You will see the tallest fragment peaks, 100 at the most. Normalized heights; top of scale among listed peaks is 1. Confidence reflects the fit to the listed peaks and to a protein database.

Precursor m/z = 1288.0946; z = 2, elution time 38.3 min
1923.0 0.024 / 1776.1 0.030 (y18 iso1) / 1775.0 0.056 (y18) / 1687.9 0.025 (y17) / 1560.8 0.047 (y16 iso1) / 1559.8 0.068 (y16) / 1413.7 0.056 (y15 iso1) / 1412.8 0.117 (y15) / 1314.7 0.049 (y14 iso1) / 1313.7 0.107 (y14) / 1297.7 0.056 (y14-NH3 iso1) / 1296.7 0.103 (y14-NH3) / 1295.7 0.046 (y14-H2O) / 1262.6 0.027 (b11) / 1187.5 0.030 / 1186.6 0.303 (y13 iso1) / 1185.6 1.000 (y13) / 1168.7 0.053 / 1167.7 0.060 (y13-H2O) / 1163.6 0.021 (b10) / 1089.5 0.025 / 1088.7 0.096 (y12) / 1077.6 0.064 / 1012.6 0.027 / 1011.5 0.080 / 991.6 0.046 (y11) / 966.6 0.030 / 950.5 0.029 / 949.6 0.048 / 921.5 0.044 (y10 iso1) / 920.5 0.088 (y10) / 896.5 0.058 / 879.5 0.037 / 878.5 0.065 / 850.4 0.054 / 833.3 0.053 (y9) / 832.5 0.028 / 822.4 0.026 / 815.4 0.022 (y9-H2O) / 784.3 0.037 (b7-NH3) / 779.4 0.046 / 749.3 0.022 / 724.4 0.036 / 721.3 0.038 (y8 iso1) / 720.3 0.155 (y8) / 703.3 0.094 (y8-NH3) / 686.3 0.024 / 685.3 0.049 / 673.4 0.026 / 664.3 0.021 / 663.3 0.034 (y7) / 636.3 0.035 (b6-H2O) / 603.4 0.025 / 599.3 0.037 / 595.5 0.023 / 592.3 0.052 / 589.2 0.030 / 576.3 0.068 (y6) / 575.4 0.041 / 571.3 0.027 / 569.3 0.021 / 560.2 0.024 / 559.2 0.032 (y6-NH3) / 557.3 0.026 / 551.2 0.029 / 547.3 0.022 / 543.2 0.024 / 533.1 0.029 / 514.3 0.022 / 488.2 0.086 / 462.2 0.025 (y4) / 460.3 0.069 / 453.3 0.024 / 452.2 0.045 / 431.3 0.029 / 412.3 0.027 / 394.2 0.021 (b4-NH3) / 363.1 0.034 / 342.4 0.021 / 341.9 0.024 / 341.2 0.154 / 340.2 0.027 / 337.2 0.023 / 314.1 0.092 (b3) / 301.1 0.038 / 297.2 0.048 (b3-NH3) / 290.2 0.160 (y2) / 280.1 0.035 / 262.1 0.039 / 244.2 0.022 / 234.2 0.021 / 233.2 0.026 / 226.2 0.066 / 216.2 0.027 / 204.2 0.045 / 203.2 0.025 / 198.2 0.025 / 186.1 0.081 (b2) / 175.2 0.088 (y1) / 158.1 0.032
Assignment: NAQPQDFSQFVQPPASIGSGGGDDR
Match confidence: high, 99%
Other candidates: none close
Molecular formula: C109H163N33O40 | Precursor error: +0.4 ppm | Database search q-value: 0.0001 | Organism: Apis mellifera | Neutral mass: 2574.175 Da | Order taken from the database: N1-A2, P4-F7, G22-D23

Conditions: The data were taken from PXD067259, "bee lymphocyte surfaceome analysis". In terms of species, the sample is from Apis mellifera. Conditions of this sample: material: hemocytes; extract: cell-surface tryptic shaving peptides. Proteins were subjected to digestion with trypsin. How were the spectra acquired? On Orbitrap Exploris 240, using HCD. Fragment m/z values are accurate only to about 0.5.